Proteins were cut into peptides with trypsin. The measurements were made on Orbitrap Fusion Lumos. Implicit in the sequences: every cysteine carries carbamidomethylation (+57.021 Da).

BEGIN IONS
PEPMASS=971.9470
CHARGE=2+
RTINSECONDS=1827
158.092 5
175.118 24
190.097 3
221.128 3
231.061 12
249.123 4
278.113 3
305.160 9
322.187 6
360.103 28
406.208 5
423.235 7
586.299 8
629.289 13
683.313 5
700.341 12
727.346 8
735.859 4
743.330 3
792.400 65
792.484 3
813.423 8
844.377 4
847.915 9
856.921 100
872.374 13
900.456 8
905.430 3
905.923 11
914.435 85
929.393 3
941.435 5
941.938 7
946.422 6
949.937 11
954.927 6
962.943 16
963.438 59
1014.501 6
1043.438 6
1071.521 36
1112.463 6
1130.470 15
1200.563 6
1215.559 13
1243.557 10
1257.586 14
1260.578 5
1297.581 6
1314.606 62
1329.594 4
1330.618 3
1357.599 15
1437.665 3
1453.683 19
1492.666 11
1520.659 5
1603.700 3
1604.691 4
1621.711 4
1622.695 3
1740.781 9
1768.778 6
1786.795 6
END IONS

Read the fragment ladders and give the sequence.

Precursor m/z = 971.9470, charge = 2+, neutral mass = 1941.879 Da.

y series, read from the C-terminus, beginning at water plus a proton (19.018):
y1 175.118: +156.100 = R
y2 322.187: +147.069 = F
y3 423.235: +101.048 = T
y4 586.299: +163.064 = Y
y5 700.341: +114.042 = N
y6 813.423: +113.082 = L/I
y7 900.456: +87.033 = S
y8 1014.501: +114.045 = N
y9 1071.521: +57.020 = G
y10 1200.563: +129.042 = E
y11 1257.586: +57.023 = G
y12 1314.606: +57.020 = G
Interval from the last y ion to the full peptide (MH+): 628.28 = a gap that this step does not resolve

b ladder from the N-terminus, baseline proton = 1.007:
b2 231.061: +230.054 = a mass that would fit D + D
b3 360.103: +129.042 = E
b5 629.289: +269.186 = a gap that may be L/I + R (this step gives no order)
b? 743.330: +114.041 = a mass that would fit N, or G + G
b? 872.374: +129.044 = E
b? 929.393: +57.019 = G
b? 1043.438: +114.045 = N
b? 1130.470: +87.032 = S
b? 1243.557: +113.087 = L/I
b? 1357.599: +114.042 = N
b? 1520.659: +163.060 = Y
b? 1621.711: +101.052 = T
b? 1768.778: +147.067 = F
Gap from the last b ion to MH+ - H2O: 156.10 = R

Result: <230.054>E<269.186>GGEGNSLNYTFR, incomplete where a mass is shown. L = Leu or Ile.

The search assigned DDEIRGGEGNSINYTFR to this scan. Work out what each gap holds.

DD accounts for the 230.054 gap (calc. 230.054).
IR accounts for the 269.186 gap (calc. 269.185).
Peptide mass: 1941.882 Da (calculated).

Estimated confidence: very strong
Annotation: y1 at 175.118; y2 at 322.187; y3 at 423.235; y4 at 586.299; y5 at 700.341; y6 at 813.423; y7 at 900.456; y8 at 1014.501; y9 at 1071.521; y10 at 1200.563; y11 at 1257.586; y12 at 1314.606; y13²⁺ at 735.859; y14²⁺ at 792.400; y15²⁺ at 856.921; y16²⁺ at 914.435; b2 at 231.061; b3 at 360.103; b5 at 629.289; b7 at 743.330; b8 at 872.374; b9 at 929.393; b10 at 1043.438; b11 at 1130.470; b12 at 1243.557; b13 at 1357.599; b14 at 1520.659; b15 at 1621.711; b16 at 1768.778; y1-NH3 at 158.092; y2-NH3 at 305.160; y3-NH3 at 406.208; y5-NH3 at 683.313; y12-NH3 at 1297.581; y13-NH3 at 1453.683; y13-NH3²⁺ at 727.346; y15-H2O²⁺ at 847.915; y16-H2O²⁺ at 905.430; y16-NH3²⁺ at 905.923; b11-H2O at 1112.463; b15-H2O at 1603.700; b15-NH3 at 1604.691; a8 at 844.377; a12 at 1215.559; a13 at 1329.594; a14 at 1492.666; a16 at 1740.781; p-H2O²⁺ at 962.943; p-NH3²⁺ at 963.438; internal TF-CO at 221.128; internal TF at 249.123; internal NY at 278.113